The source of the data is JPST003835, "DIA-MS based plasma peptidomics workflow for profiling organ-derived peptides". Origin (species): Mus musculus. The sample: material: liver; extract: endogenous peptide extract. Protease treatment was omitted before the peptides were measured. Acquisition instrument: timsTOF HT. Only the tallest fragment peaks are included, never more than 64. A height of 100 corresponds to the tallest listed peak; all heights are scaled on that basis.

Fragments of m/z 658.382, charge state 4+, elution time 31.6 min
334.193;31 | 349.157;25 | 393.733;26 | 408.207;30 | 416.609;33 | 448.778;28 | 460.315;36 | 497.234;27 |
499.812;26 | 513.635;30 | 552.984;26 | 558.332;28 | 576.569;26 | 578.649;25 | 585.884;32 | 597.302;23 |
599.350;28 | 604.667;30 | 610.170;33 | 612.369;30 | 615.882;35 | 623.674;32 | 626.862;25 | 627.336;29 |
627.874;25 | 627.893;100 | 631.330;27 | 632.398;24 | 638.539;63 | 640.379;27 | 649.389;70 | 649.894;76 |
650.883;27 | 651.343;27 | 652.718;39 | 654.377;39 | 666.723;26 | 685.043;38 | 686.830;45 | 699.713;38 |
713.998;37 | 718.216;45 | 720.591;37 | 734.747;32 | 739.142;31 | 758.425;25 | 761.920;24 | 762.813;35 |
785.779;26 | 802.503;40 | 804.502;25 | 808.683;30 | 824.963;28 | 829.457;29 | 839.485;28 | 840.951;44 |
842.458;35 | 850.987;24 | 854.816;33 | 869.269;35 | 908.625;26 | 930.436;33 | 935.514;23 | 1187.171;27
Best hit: GVREIIREQGLKGTYQGLTATVLK
Estimated confidence: weak
Competing matches: none
Observed mass: 2629.499 Da
Fragment assignments: 460.315: y4, 632.398: y6, 802.503: y8, 839.485: y16 2+, 850.987: b15 2+, 842.458: b15-NH3 2+